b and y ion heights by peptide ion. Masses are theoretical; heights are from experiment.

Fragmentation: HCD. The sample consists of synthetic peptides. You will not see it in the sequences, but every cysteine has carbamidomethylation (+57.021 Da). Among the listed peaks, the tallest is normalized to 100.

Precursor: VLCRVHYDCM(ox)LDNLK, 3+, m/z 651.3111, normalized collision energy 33
147.113 78 y1
213.160 21 b2
260.197 27 y2
265.149 5 b4^2
373.190 6 b3
374.240 47 y3
383.213 66 b6^2
455.212 6 y7^2
464.745 18 b7^2
489.267 23 y4
522.258 61 b8^2
529.292 34 b4
594.257 6 y9^2
602.273 42 b9^2
602.351 14 y5
628.360 51 b5
662.787 6 y10^2
675.791 45 b10^2
712.321 3 y11^2
732.333 9 b11^2
749.386 12 y6
765.419 100 b6
789.847 47 b12^2
846.868 45 b13^2
870.387 40 y13^2
903.410 8 b14^2
909.417 21 y7
926.929 30 y14^2
928.482 19 b7
1024.444 25 y8
1043.509 24 b8
1187.507 14 y9

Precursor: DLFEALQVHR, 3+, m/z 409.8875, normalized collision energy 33
175.119 100 y1
229.118 24 b2
312.178 33 y2
326.698 16 y5^2
411.246 61 y3
539.305 68 y4
652.389 61 y5
723.426 92 y6
852.469 32 y7

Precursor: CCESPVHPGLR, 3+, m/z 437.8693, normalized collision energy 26
175.119 11 y1
221.642 9 y4^2
290.172 16 y5^2
321.069 8 b2
339.706 5 y6^2
345.224 5 y3
388.232 30 y7^2
431.748 28 y8^2
435.665 11 b7^2
442.277 100 y4
450.111 7 b3
496.270 14 y9^2
537.143 13 b4
576.285 14 y10^2
579.336 21 y5
634.196 4 b5
678.405 2 y6
733.264 12 b6
775.457 8 y7
862.489 2 y8
870.323 1 b7

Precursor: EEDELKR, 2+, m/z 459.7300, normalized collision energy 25
175.119 50 y1
259.092 23 b2
273.174 11 y4^2
303.214 38 y2
330.687 50 y5^2
395.209 54 y6^2
416.298 55 y3
545.341 21 y4
660.367 100 y5

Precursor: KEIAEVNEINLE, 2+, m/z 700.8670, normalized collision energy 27
148.060 50 y1
258.145 7 b2
261.145 91 y2
371.229 24 b3
375.187 36 y3
392.714 4 b7^2
442.266 18 b4
457.235 35 b8^2
488.271 8 y4
513.777 17 b9^2
570.798 30 b10^2
571.309 55 b5
617.314 2 y5
627.340 52 b11^2
670.377 47 b6
731.357 6 y6
784.420 21 b7
830.425 3 y7
913.463 94 b8
1026.547 91 b9
1030.505 3 y9
1140.589 100 b10
1253.674 11 b11

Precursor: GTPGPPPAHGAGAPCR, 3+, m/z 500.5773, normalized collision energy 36
159.076 3 b2
175.119 4 y1
413.193 13 y8^2
432.202 10 y3
497.238 20 y10^2
545.764 100 y11^2
560.261 17 y5
594.291 44 y12^2
622.801 34 y13^2
631.298 12 y6
671.328 3 y14^2
688.320 45 y7
825.378 11 y8
896.416 4 y9
993.468 31 y10
1090.521 27 y11

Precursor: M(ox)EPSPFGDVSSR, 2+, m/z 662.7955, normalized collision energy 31
175.119 3 y1
277.085 33 b2
349.183 6 y3
374.138 4 b3
384.188 1 y7^2
432.714 67 y8^2
448.251 18 y4
461.170 4 b4
476.230 11 y9^2
524.757 28 y10^2
563.278 4 y5
620.300 22 y6
705.291 1 b6
767.368 13 y7
864.421 65 y8
951.453 17 y9
1048.506 100 y10
1177.548 3 y11

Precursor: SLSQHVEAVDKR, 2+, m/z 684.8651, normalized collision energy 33
175.119 21 y1
201.123 13 b2
288.155 3 b3
303.214 100 y2
416.214 1 b4
418.241 5 y3
477.262 20 y8^2
517.309 3 y4
541.291 3 y9^2
553.273 17 b5
584.807 25 y10^2
588.346 12 y5
597.809 2 b11^2
641.349 3 y11^2
652.341 16 b6
717.389 31 y6
781.384 9 b7
816.457 27 y7
852.421 5 b8
951.489 4 b9
953.516 24 y8
1066.516 23 b10
1081.575 2 y9
1168.607 6 y10
1194.611 1 b11